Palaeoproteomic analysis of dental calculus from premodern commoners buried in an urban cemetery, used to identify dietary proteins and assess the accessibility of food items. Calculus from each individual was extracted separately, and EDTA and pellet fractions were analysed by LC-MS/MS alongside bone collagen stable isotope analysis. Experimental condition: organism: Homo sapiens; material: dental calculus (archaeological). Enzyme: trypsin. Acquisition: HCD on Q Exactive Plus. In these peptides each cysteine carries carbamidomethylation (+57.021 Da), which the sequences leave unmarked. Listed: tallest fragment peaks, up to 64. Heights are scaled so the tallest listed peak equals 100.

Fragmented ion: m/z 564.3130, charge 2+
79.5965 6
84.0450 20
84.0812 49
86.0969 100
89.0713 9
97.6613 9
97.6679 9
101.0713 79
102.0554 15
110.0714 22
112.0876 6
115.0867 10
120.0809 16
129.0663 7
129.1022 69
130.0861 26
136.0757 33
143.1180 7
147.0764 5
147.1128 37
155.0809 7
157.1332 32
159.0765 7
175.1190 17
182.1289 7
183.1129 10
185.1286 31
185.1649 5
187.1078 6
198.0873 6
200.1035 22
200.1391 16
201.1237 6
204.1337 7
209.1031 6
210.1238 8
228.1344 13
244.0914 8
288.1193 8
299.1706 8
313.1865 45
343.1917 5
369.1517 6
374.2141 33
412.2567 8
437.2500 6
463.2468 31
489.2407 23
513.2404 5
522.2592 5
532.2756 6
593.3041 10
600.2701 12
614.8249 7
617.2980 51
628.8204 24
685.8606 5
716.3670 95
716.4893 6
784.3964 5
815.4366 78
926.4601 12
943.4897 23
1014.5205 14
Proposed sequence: IAQVVQDQAR (99%)
Molecular formula: C47H82N16O16
Error: +1.8 ppm
Matched intensity: 61%
Backbone bonds with an ion: 8 of 9
Peak identities: {"175.1190": "y1", "374.2141": "y3", "489.2407": "y4", "617.2980": "y5", "716.3670": "y6", "815.4366": "y7", "943.4897": "y8", "1014.5205": "y9", "185.1286": "b2", "313.1865": "b3", "412.2567": "b4", "600.2701": "y5-NH3", "926.4601": "y8-NH3", "463.2468": "y8-H2O++", "157.1332": "a2", "200.1035": "internal-AQ", "200.1391": "internal-QV-CO", "228.1344": "internal-QV", "244.0914": "internal-QD", "299.1706": "internal-AQV", "84.0450": "imm Q-NH3", "86.0969": "imm L/I", "101.0713": "imm Q", "112.0876": "imm R-NH3"}